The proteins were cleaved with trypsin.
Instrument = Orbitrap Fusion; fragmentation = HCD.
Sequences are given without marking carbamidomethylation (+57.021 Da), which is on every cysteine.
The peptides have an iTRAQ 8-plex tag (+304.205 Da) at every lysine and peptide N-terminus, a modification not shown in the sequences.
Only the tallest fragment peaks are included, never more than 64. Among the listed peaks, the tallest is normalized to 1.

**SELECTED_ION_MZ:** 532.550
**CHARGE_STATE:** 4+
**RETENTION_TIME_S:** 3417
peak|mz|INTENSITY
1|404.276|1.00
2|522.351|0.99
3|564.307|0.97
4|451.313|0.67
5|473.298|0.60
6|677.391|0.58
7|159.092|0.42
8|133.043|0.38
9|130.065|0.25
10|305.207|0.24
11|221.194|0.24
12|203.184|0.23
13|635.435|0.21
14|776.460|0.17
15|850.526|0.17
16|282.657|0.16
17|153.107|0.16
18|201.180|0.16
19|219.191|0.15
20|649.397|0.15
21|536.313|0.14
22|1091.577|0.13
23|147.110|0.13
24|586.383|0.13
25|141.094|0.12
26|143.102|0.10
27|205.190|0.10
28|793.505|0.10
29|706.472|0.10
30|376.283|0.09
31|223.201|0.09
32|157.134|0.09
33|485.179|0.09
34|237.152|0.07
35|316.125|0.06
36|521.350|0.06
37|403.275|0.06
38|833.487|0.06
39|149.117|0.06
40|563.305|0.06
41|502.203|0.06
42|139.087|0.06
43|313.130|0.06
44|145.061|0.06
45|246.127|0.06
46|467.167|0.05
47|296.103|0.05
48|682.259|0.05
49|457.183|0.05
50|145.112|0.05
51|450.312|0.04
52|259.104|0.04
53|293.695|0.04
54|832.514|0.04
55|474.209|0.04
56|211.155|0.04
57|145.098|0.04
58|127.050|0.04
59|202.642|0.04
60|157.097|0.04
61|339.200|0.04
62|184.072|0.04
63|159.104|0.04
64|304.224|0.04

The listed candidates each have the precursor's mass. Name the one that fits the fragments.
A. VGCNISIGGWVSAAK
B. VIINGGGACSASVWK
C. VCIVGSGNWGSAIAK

Answer C: VCIVGSGNWGSAIAK. Matched b and y fragment ions: 3 for A, 2 for B and 12 for C.

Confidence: 0.99
Marked peaks:
m/z 404.28: b(1)
m/z 522.35: y(2)
m/z 564.31: b(2)
m/z 451.31: y(1)
m/z 677.39: b(3)
m/z 159.09: imm(W)
m/z 133.04: imm(C(cam))
m/z 635.44: y(3)
m/z 776.46: b(4)
m/z 850.53: y(6)
m/z 649.40: a(3)
m/z 536.31: a(2)
m/z 1091.58: b(8)
m/z 793.51: y(5)
m/z 706.47: y(4)
m/z 376.28: a(1)
m/z 316.13: internal-GSGN
m/z 833.49: b(5)
m/z 145.06: internal-GS
m/z 259.10: internal-SGN
m/z 832.51: y(6)-H2O
m/z 127.05: internal-GS-H2O
m/z 157.10: internal-VG